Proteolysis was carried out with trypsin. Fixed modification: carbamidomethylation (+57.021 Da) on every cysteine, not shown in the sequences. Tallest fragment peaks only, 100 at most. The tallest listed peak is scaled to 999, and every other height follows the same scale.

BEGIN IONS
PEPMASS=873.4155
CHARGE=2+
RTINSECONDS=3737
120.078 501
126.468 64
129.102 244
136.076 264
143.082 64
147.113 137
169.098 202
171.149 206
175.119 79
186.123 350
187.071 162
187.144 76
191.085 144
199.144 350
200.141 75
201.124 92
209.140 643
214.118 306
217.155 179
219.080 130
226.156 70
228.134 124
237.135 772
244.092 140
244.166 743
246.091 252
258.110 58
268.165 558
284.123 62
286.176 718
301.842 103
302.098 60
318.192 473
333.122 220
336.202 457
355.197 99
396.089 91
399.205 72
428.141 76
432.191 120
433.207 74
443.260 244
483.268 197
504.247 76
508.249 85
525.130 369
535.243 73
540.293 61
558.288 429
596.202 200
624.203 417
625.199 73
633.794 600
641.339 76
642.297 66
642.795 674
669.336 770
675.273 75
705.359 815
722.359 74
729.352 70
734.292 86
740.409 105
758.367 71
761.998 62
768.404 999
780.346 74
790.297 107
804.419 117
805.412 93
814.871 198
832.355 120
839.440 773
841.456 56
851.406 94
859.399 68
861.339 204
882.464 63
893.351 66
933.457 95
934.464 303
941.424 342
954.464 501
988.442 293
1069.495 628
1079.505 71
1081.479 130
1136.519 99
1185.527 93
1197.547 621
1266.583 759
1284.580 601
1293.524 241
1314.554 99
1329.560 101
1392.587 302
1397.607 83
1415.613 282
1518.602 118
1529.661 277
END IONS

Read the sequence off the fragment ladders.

The 2+ precursor ion, m/z 873.4155, has neutral mass 1744.816 Da.

With a proton (1.007) as the starting point, the b ladder from the N-terminus reads:
b2 237.135: +236.128 = maybe H + V; order not shown
b3 336.202: +99.067 = V
b4 483.268: +147.066 = F
b5 540.293: +57.025 = G
b6 669.336: +129.043 = E
b7 768.404: +99.068 = V
b8 839.440: +71.036 = A
b9 954.464: +115.024 = D
b10 1069.495: +115.031 = D
b11 1197.547: +128.052 = Q
b12 1284.580: +87.033 = S
b13 1415.613: +131.033 = M
b14 1529.661: +114.048 = N
Remaining mass between the last b ion and MH+ - H2O: 198.15 = maybe V + V

Putting the steps together: [236.128 Da]VFGEVADDQSMN[198.15 Da]. This is not a full sequence.

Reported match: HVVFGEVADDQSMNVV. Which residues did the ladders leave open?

236.128 = HV (calculated 236.127)
198.15 = VV (calculated 198.137)
The whole peptide comes to 1744.809 Da, against 1744.816 measured.

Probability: 99%
Fragment annotation: 768.40 b7; 839.44 b8; 237.14 b2; 669.34 b6; 1266.58 b12-H2O; 642.80 b12++; 209.14 a2; 1069.50 b10; 1197.55 b11; 1284.58 b12; 633.79 b12-H2O++; 954.46 b9; 120.08 imm. F; 318.19 b3-H2O; 336.20 b3; 199.14 y2-H2O; 186.12 NV-CO internal; 214.12 NV internal; 1415.61 b13; 1529.66 b14; 246.09 MN internal; 333.12 SMN internal; 814.87 b15++; 483.27 b4; 217.16 y2; 187.07 GE internal; 191.09 SM-CO internal; 244.09 DQ internal; 219.08 SM internal; 432.19 SMNV internal; 740.41 a7; 1397.61 b13-H2O; 641.34 a6; 433.21 VFGE internal; 535.24 b10++; 540.29 b5; 302.10 ADD internal